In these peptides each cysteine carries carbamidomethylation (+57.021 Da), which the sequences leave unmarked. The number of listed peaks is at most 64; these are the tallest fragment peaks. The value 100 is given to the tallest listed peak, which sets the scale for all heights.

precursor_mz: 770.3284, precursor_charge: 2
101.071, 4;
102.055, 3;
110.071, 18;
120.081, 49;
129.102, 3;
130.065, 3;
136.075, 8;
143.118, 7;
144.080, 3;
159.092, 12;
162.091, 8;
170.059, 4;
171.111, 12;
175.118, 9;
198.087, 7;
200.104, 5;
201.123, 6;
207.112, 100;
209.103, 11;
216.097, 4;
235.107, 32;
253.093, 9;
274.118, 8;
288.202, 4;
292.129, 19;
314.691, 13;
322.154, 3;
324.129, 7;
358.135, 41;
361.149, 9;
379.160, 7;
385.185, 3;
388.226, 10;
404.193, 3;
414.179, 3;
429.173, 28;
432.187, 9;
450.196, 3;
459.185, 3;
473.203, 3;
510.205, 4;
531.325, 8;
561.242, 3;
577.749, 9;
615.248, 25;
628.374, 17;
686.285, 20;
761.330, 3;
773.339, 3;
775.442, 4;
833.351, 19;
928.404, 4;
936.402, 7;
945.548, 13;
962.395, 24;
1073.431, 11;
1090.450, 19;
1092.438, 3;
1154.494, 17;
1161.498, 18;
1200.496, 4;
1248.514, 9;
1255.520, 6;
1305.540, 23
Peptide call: SFGSAQEFAWAHDS 99%
Mods: none | Calculated monoisotopic mass: 1538.6426 Da | Error: -0.2 ppm | Cleavages seen: 10 of 13 | Source protein: Coatomer subunit beta' (COPB2, P35606) | Measured neutral mass: 1538.642 Da
Peak identities: y3 = 358.135, y4 = 429.173, y5 = 615.248, y6 = 686.285, y7 = 833.351, y8 = 962.395, y9 = 1090.450, y10 = 1161.498, y11 = 1248.514, y12 = 1305.540, b2 = 235.107, b3 = 292.129, b4 = 379.160, b5 = 450.196, y9-17 = 1073.431, b3-18 = 274.118, b4-18 = 361.149, b5-18 = 432.187, a2 = 207.112, precursor-18^2 = 761.330, internal-GSA-18 = 198.087, internal-AQ = 200.104, internal-AH = 209.103, internal-GSA = 216.097, internal-HD = 253.093, internal-AHD = 324.129, internal-WAHD = 510.205, Imm-Q = 101.071, Imm-E = 102.055, Imm-H = 110.071, Imm-F = 120.081, Imm-W = 159.092

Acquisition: The sample under study is from Homo sapiens. Conditions of this sample: fraction: 04. Fragment ions were generated by HCD.